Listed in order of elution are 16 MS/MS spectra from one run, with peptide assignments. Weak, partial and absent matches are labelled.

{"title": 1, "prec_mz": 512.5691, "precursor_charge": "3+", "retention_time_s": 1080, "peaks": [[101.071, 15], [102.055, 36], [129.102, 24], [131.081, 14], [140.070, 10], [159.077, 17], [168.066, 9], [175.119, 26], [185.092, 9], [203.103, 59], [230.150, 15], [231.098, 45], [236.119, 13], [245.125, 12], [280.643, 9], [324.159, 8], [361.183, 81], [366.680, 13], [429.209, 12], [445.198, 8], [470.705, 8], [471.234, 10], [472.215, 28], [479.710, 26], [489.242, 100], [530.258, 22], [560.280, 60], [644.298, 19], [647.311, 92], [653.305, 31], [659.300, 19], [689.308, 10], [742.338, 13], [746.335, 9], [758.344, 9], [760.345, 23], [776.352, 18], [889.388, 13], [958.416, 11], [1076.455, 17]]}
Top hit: TETKN(+0.98)GGAESAQGER [0.95]
Mods: deamidation on N5 | Cleavages seen: 9 of 14 | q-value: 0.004
Fragment annotation: {"immonium Q": 101.071, "immonium E": 102.055, "int. SA-CO": 131.081, "int. SA": 159.077, "y1+": 175.119, "a2+": 203.103, "int. TK": 230.150, "b2+": 231.098, "y4-H2O++": 236.119, "y4++": 245.125, "y5++": 280.643, "y6++": 324.159, "y3+": 361.183, "b9++": 445.198, "y4-H2O+": 471.234, "y4-NH3+": 472.215, "b10-H2O++": 479.710, "y4+": 489.242, "y5+": 560.280, "y13-H2O++": 644.298, "y6+": 647.311, "y13++": 653.305, "b7+": 689.308, "b8-H2O+": 742.338, "y7-H2O+": 758.344, "b8+": 760.345, "y7+": 776.352, "b9+": 889.388, "b10-H2O+": 958.416, "y11+": 1076.455}

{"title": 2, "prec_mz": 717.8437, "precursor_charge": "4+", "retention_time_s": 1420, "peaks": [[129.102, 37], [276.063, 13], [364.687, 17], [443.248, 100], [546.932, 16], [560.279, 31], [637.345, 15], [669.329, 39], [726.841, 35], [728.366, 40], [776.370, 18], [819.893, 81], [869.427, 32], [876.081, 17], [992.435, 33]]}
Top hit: IEN(+0.98)GKAEETSAVSVDHAEDARPSAAGQK [0.90]
Mods: deamidation on N3 | Cleavages seen: 7 of 27
Fragment annotation: {"y1-H2O+": 129.102, "y9++": 443.248, "y16+++": 546.932, "y13++": 669.329, "y14++": 726.841, "y15++": 776.370, "y16++": 819.893, "y17++": 869.427, "y26+++": 876.081, "b19++": 992.435}

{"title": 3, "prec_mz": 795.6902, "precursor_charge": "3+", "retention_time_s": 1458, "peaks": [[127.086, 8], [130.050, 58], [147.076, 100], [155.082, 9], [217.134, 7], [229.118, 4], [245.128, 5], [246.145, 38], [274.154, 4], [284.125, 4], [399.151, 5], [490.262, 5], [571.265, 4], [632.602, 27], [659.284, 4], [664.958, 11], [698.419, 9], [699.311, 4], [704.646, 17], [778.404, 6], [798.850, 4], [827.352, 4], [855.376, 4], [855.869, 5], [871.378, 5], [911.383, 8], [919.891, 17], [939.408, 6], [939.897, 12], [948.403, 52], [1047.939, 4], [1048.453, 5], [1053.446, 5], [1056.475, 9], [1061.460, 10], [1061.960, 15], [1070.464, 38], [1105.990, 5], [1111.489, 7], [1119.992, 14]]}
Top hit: GPEDNQGQQAPHHQAGGEGPFVQ [0.90]
Mods: none | Cleavages seen: 8 of 22 | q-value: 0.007
Fragment annotation: {"a2+": 127.086, "y1-NH3+": 130.050, "y1+": 147.076, "b2+": 155.082, "int. PF-CO": 217.134, "y2-NH3+": 229.118, "int. PF": 245.128, "y2+": 246.145, "b3+": 284.125, "b4+": 399.151, "y4+": 490.262, "b17++": 855.376, "b18-NH3++": 911.383, "b18++": 919.891, "b19-H2O++": 939.408, "b19-NH3++": 939.897, "b19++": 948.403, "b21-H2O++": 1061.460, "b21-NH3++": 1061.960, "b21++": 1070.464, "b22-NH3++": 1111.489, "b22++": 1119.992}

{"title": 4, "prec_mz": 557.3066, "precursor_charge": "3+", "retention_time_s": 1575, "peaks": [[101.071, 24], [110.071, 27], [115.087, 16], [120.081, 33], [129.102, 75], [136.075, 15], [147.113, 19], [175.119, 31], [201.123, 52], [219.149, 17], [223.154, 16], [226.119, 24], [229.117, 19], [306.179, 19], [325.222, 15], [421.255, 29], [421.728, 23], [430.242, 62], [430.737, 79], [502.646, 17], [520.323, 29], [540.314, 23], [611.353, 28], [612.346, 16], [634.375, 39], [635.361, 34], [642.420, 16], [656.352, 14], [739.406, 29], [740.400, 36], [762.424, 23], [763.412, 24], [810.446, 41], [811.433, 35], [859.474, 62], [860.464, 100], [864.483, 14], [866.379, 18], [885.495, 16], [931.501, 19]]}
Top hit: KPVSQAQAPQN(+0.98)VFVR [0.75]; alternatively KPVSQAQAPQ(+0.98)NVFVR [0.20]
Fragment annotation under the best match: {"immonium Q": 101.071, "immonium F": 120.081, "y1+": 175.119, "int. PQ": 226.119, "b6++": 306.179, "b3+": 325.222, "y3+": 421.255, "y7++": 430.737, "y4+": 520.323, "b5+": 540.314, "b6+": 611.353, "b7+": 739.406, "y6+": 763.412, "b8+": 810.446, "y7+": 860.464, "y8+": 931.501}

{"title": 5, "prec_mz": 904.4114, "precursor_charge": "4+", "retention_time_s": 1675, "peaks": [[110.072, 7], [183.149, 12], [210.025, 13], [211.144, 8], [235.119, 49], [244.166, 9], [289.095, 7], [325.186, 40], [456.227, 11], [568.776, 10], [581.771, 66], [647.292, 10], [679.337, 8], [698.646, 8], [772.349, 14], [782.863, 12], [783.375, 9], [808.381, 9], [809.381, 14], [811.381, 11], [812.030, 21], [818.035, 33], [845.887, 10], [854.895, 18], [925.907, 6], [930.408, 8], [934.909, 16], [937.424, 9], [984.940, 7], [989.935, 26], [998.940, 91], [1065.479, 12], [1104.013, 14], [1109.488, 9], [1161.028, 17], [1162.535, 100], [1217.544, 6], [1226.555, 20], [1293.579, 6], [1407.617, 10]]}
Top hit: HPGVEGSSGATRPTTEGSC(+57.02)QPLNMPGAEESFSNPK at M+1 [0.90]
Mods: carbamidomethylation on C19 | Cleavages seen: 16 of 34 | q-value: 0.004
Fragment annotation: {"immonium H": 110.072, "int. PL-CO": 183.149, "int. PL": 211.144, "b2+": 235.119, "y2+": 244.166, "int. C(+57.02)Q": 289.095, "int. PLN": 325.186, "int. PLNM": 456.227, "b12++": 568.776, "y11++": 581.771, "y12++": 647.292, "y6+": 679.337, "b21+++": 698.646, "b16++": 782.863, "y7+": 808.381, "y15++": 809.381, "b17++": 811.381, "b24+++": 818.035, "b18-H2O++": 845.887, "b18++": 854.895, "b19-H2O++": 925.907, "b19++": 934.909, "y8+": 937.424, "b20-H2O++": 989.935, "b20++": 998.940, "y10+": 1065.479, "b22++": 1104.013, "b23++": 1161.028, "y11+": 1162.535, "b24-H2O++": 1217.544, "b24++": 1226.555, "y12+": 1293.579, "y13+": 1407.617}

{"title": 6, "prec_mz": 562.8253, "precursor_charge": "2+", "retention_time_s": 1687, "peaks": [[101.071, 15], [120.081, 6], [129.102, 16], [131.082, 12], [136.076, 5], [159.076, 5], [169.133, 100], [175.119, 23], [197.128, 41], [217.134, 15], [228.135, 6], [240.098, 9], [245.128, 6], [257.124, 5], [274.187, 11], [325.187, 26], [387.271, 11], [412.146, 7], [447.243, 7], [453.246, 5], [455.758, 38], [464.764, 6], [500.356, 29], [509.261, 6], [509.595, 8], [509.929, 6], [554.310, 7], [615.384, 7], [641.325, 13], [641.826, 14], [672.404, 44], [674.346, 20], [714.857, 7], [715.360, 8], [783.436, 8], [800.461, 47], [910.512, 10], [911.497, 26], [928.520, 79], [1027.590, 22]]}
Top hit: PVQQGDLLVR [0.99]
Mods: none | Cleavages seen: 9 of 9 | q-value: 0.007
Fragment annotation: {"immonium Q": 101.071, "a2+": 169.133, "y1+": 175.119, "b2+": 197.128, "int. VQ": 228.135, "int. QQ": 257.124, "y2+": 274.187, "b3+": 325.187, "y3+": 387.271, "b4+": 453.246, "y8-H2O++": 455.758, "y8++": 464.764, "y4+": 500.356, "precursor-NH3++": 554.310, "y5+": 615.384, "y6+": 672.404, "y7-NH3+": 783.436, "y7+": 800.461, "y8-H2O+": 910.512, "y8-NH3+": 911.497, "y8+": 928.520, "y9+": 1027.590}

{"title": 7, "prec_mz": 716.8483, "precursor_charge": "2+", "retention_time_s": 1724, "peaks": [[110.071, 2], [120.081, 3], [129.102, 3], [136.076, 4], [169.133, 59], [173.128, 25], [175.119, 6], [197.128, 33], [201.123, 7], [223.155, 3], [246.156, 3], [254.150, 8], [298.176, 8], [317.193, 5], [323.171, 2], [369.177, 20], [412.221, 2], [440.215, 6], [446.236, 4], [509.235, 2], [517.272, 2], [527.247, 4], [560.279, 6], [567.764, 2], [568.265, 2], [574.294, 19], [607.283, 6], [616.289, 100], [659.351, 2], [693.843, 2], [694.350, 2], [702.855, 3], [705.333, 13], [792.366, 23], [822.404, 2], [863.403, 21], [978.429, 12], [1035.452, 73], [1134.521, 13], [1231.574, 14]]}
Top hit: SLPVGDASMGAEAAR at M+1 [0.99]
Mods: none | Cleavages seen: 13 of 14 | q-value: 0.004
Fragment annotation: {"int. PV-CO": 169.133, "a2+": 173.128, "y1+": 175.119, "int. PV": 197.128, "b2+": 201.123, "y2+": 246.156, "int. PVG": 254.150, "b3+": 298.176, "y3+": 317.193, "int. PVGD": 369.177, "int. PVGDA": 440.215, "y4+": 446.236, "y5+": 517.272, "int. PVGDAS": 527.247, "y12++": 567.764, "y12++ iso1": 568.265, "y6+": 574.294, "y13-H2O++": 607.283, "y13++": 616.289, "y7+": 705.333, "y8+": 792.366, "y9+": 863.403, "y10+": 978.429, "y11+": 1035.452, "y12+": 1134.521, "y13+": 1231.574}

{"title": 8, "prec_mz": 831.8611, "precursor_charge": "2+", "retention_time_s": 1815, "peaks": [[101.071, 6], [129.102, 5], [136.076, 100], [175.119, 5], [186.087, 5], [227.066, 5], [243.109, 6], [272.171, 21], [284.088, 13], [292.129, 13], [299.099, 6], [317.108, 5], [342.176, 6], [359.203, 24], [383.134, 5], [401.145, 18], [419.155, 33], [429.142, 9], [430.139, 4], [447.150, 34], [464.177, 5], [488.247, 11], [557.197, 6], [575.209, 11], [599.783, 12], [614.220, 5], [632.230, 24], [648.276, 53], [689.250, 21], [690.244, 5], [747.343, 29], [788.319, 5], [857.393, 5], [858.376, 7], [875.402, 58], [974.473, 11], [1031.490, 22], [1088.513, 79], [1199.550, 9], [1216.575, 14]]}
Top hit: EN(-17.03)GYQGGVQVC(+57.02)ESPR [0.70]; alternatively another sequence or form [0.30]
Fragment annotation: {"immonium Q": 101.071, "immonium Y": 136.076, "y1+": 175.119, "int. QG": 186.087, "b2+": 227.066, "int. QGG": 243.109, "y2+": 272.171, "b3+": 284.088, "int. YQ": 292.129, "y3-NH3+": 342.176, "y3+": 359.203, "a4+": 419.155, "b4-H2O+": 429.142, "b4+": 447.150, "y4+": 488.247, "b5-H2O+": 557.197, "b5+": 575.209, "y11-H2O++": 599.783, "b6-H2O+": 614.220, "b6+": 632.230, "y5+": 648.276, "b7+": 689.250, "y6+": 747.343, "b8+": 788.319, "y7-H2O+": 857.393, "y7-NH3+": 858.376, "y7+": 875.402, "y8+": 974.473, "y9+": 1031.490, "y10+": 1088.513, "y11-NH3+": 1199.550, "y11+": 1216.575}

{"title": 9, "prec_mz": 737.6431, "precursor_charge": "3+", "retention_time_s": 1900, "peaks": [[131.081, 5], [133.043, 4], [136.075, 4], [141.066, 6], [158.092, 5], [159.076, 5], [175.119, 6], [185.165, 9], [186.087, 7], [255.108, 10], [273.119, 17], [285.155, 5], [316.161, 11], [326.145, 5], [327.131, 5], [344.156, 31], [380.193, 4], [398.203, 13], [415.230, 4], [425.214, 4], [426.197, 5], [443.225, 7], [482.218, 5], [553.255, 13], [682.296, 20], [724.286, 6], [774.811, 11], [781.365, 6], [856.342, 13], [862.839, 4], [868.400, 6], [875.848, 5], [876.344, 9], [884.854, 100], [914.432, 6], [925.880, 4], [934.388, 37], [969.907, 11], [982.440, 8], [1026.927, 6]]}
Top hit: GTNAVGYTAC(+57.02)PDNSVEAFC(+57.02)R and a sodium ion in place of a proton (+21.982 Da), position not fixed by the fragments [0.90]
Fragment annotation: {"a2+": 131.081, "immonium C(cam)": 133.043, "immonium Y": 136.075, "b2-H2O+": 141.066, "y1-NH3+": 158.092, "b2+": 159.076, "y1+": 175.119, "int. NA": 186.087, "b3-H2O+": 255.108, "b3+": 273.119, "int. NAV": 285.155, "a4+": 316.161, "b4-H2O+": 326.145, "b4-NH3+": 327.131, "b4+": 344.156, "a5+": 415.230, "b5-H2O+": 425.214, "b5-NH3+": 426.197, "b5+": 443.225, "y3+": 482.218, "y4+": 553.255, "y5+": 682.296, "y12++": 724.286, "y13++": 774.811, "y6+": 781.365, "y14++": 856.342, "y7+": 868.400, "y15-H2O++": 875.848, "y15-NH3++": 876.344, "y15++": 884.854, "y16-NH3++": 925.880, "y16++": 934.388, "y17++": 969.907, "y8+": 982.440, "y18++": 1026.927}

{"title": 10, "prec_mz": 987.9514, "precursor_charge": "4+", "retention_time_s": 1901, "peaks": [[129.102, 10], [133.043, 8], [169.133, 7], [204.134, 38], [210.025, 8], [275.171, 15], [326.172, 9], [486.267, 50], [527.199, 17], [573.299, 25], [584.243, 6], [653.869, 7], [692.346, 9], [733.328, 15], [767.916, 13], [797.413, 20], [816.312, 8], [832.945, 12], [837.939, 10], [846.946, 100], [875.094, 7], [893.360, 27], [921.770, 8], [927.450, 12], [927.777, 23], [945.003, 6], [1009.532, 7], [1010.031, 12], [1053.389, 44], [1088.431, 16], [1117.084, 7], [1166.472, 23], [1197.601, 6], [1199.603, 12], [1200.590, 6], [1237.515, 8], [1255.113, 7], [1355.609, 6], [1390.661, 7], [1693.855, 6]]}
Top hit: ASPMPVHASLHAPSPLVPVEGSAC(+57.02)DSNALC(+57.02)C(+57.02)C(+57.02)SPNAGK at M+3 [0.90]
Mods: carbamidomethylation on C24, carbamidomethylation on C30, carbamidomethylation on C31 and carbamidomethylation on C32 | Cleavages seen: 16 of 37
Fragment annotation: {"y1-H2O+": 129.102, "immonium C(cam)": 133.043, "y2+": 204.134, "y3+": 275.171, "int. PVE": 326.172, "y5+": 486.267, "y9++": 527.199, "y6+": 573.299, "b14++": 692.346, "y7+": 733.328, "b16++": 797.413, "b17-H2O++": 837.939, "b17++": 846.946, "y8+": 893.360, "b28+++": 927.450, "b28+++ iso1": 927.777, "b19++": 945.003, "b20++": 1009.532, "b20++ iso1": 1010.031, "y9+": 1053.389, "b23++": 1117.084, "y10+": 1166.472, "b12+": 1199.603, "y11+": 1237.515, "b28++": 1390.661}

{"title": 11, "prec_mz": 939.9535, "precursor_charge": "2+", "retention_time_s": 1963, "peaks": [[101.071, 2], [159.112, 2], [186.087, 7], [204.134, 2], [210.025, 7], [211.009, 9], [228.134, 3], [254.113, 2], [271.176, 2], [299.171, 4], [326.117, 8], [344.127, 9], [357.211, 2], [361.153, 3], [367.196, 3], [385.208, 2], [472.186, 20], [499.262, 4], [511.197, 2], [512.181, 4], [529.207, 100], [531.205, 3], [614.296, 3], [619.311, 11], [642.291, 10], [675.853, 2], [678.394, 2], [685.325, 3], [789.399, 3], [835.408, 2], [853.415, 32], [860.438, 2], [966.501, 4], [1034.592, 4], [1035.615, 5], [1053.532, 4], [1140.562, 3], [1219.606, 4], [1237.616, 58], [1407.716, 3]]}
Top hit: C(+39.99)TVQGLPSSLPAGETGHGK [0.70]; alternatively another sequence or form [0.30]
Fragment annotation: {"immonium Q": 101.071, "int. QG": 186.087, "y2+": 204.134, "int. VQ": 228.134, "int. QGL": 299.171, "b3-H2O+": 326.117, "b3+": 344.127, "int. LPSS": 385.208, "b4+": 472.186, "y5+": 499.262, "b5-H2O+": 511.197, "b5-NH3+": 512.181, "b5+": 529.207, "a6+": 614.296, "y13++": 619.311, "b6+": 642.291, "y14++": 675.853, "y7+": 685.325, "y9-H2O+": 835.408, "y9+": 853.415, "y10+": 966.501, "y11+": 1053.532, "y12+": 1140.562, "y13-H2O+": 1219.606, "y13+": 1237.616, "y15+": 1407.716}

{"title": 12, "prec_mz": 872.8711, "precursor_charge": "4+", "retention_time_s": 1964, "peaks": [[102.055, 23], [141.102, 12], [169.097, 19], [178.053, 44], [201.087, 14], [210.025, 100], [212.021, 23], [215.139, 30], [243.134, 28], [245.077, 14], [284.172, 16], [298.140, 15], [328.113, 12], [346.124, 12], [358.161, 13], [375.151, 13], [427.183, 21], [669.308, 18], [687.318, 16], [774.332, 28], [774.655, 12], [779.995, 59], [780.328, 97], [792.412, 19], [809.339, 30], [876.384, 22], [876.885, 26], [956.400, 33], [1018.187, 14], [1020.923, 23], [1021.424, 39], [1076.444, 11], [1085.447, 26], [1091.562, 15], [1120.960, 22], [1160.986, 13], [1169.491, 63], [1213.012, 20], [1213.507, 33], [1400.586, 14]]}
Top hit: LEDETVSSAESPAEEC(+57.02)GFFWGEEKDENEHK at M+3 [0.90]
Mods: carbamidomethylation on C16 | Cleavages seen: 12 of 29
Fragment annotation: {"immonium E": 102.055, "int. PA-CO": 141.102, "int. PA": 169.097, "int. AE": 201.087, "a2+": 215.139, "b2+": 243.134, "int. ED": 245.077, "y2+": 284.172, "int. PAE": 298.140, "int. DET-H2O": 328.113, "int. DET": 346.124, "b3+": 358.161, "int. SSAE": 375.151, "int. PAEE": 427.183, "b6-H2O+": 669.308, "b6+": 687.318, "y12++": 774.332, "y19+++": 779.995, "y19+++ iso1": 780.328, "y14++": 876.384, "y14++ iso1": 876.885, "y15++": 956.400, "y16++": 1020.923, "y16++ iso1": 1021.424, "y17-H2O++": 1076.444, "y17++": 1085.447, "y18++": 1120.960, "y19-NH3++": 1160.986, "y19++": 1169.491, "y20++": 1213.012, "y20++ iso1": 1213.507}

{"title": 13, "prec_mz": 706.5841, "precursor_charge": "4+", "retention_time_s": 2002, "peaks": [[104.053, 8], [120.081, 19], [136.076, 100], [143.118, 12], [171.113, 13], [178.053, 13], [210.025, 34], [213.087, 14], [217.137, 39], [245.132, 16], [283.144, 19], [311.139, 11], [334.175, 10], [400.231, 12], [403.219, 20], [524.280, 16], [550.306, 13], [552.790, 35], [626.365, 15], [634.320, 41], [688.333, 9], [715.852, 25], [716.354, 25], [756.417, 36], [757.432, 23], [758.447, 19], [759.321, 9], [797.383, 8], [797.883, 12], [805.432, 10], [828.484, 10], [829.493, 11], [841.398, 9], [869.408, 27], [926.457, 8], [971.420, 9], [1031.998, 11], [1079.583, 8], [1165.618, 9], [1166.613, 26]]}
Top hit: VAYFYDPDIGSYYYGPGHPMKPQR at M+2 [0.99]
Mods: none | Cleavages seen: 12 of 23
Fragment annotation: {"immonium M": 104.053, "immonium F": 120.081, "immonium Y": 136.076, "a2+": 143.118, "b2+": 171.113, "int. DP": 213.087, "int. YF-CO": 283.144, "int. YF": 311.139, "b3+": 334.175, "y3+": 400.231, "y9++": 524.280, "y10++": 552.790, "y11++": 634.320, "y18+++": 688.333, "y12++": 715.852, "y12++ iso1": 716.354, "y6+": 756.417, "y13++": 797.383, "y13++ iso1": 797.883, "y15++": 869.408, "b8+": 971.420, "y18++": 1031.998}

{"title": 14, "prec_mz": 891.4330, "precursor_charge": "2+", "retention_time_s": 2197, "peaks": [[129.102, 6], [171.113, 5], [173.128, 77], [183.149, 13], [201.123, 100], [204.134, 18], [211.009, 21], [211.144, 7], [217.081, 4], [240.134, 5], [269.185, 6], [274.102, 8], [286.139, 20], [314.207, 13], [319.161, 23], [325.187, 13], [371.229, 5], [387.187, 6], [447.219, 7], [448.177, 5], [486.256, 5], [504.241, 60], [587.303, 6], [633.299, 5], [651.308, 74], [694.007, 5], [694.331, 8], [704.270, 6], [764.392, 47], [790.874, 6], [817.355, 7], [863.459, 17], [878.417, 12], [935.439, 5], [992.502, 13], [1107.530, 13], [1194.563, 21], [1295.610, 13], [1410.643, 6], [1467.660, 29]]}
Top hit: SLIGDTSDEVIFGQDGK at M+1 [0.99]
Mods: none | Cleavages seen: 14 of 16 | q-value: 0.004
Fragment annotation: {"y1-H2O+": 129.102, "int. IG": 171.113, "a2+": 173.128, "b2+": 201.123, "y2+": 204.134, "int. DT": 217.081, "int. GDT": 274.102, "int. IGD": 286.139, "b3+": 314.207, "y3+": 319.161, "b4+": 371.229, "int. IGDT": 387.187, "y4+": 447.219, "b5+": 486.256, "y5+": 504.241, "b6+": 587.303, "y6-H2O+": 633.299, "y6+": 651.308, "y7+": 764.392, "y15++": 790.874, "y8+": 863.459, "y9+": 992.502, "y10+": 1107.530, "y11+": 1194.563, "y12+": 1295.610, "y13+": 1410.643, "y14+": 1467.660}

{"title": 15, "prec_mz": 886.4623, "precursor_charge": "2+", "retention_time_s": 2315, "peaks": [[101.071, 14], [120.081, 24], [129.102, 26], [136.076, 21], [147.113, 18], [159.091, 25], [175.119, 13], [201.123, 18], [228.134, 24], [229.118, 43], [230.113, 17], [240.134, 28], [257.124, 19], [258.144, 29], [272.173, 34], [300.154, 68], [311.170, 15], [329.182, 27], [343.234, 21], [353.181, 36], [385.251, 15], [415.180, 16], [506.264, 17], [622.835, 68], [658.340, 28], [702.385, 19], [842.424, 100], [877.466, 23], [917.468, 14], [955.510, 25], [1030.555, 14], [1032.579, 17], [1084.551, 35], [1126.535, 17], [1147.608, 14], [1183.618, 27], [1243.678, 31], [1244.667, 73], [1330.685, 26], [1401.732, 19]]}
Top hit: LDALDPN(+0.98)TQAYLALPR [0.98]
Mods: deamidation on N7 | Cleavages seen: 8 of 15 | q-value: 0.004
Fragment annotation: {"immonium Q": 101.071, "immonium Y": 136.076, "y1+": 175.119, "a2+": 201.123, "b2+": 229.118, "y2+": 272.173, "b3+": 300.154, "y3+": 385.251, "int. DALD": 415.180, "y11++": 622.835, "precursor-H2O++": 877.466, "y9+": 1032.579, "y10+": 1147.608, "y11+": 1244.667}

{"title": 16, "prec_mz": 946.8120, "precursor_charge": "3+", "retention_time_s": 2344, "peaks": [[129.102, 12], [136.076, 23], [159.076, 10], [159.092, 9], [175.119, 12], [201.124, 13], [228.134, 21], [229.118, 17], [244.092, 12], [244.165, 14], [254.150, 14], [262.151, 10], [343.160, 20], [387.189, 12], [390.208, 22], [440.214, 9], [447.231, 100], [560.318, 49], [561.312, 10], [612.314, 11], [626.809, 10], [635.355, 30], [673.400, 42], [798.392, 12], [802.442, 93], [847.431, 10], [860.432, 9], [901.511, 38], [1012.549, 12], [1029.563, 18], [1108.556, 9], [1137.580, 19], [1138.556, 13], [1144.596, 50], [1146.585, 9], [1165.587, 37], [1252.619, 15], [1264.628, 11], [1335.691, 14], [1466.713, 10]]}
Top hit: ASLDATLSHAGLDLNDVDQVELLGGASR at M+1 [0.80]; alternatively ASLDATLSHAGLDLN(+0.98)DVDQVELLGGASR [0.10]
Fragment annotation under the best match: {"b2+": 159.076, "y1+": 175.119, "int. SL": 201.124, "int. LN": 228.134, "int. LD": 229.118, "int. DQ": 244.092, "a3+": 244.165, "b3-H2O+": 254.150, "y2+": 262.151, "int. DLN": 343.160, "b4+": 387.189, "y4+": 390.208, "b5-H2O+": 440.214, "y5+": 447.231, "y6+": 560.318, "b13++": 626.809, "y7+": 673.400, "y8+": 802.442, "b17++": 847.431, "y9+": 901.511, "y10-NH3+": 1012.549, "y10+": 1029.563, "b12+": 1137.580, "y11+": 1144.596, "b13+": 1252.619}

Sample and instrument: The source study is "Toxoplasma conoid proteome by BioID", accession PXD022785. Sample species: Toxoplasma gondii RH. Recorded for this sample: strain: RH Δku80 TATi; material: tachyzoites; treatment: biotin; dose: 150 µM; time: 24 h; medium: ED1 medium in human foreskin fibroblasts; extract: streptavidin pulldown. Proteolytic enzyme: trypsin. MS used: Q Exactive.